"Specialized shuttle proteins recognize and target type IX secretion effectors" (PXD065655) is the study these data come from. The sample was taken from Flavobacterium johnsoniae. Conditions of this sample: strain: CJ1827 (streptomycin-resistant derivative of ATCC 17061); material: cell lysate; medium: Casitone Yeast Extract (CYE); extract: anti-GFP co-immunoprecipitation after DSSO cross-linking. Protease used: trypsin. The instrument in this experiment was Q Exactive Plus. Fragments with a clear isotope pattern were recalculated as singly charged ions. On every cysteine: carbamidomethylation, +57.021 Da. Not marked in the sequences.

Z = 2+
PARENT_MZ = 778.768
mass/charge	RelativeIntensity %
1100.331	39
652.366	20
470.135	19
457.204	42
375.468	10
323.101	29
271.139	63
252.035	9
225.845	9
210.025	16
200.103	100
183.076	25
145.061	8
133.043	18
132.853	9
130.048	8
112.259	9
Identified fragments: 133.043: Imm-C(cam), 145.061: y2-H2O, 183.076: b2-NH3, 200.103: b2, 271.139: b3, 323.101: y3, 457.204: b5, 470.135: y4, 1100.331: y9
Peptide call: AQAADPEDCEM(+15.99)CGS
Estimated probability: 90%
Chemical formula: C57H89N17O28S3
Monoisotopic mass: 1555.5225 Da
Backbone bonds with an ion: 5 of 13
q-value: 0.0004
Neutral mass: 1555.521 Da
Order taken from the database: A1-Q2, A4-D5, P6-E10, C12-S14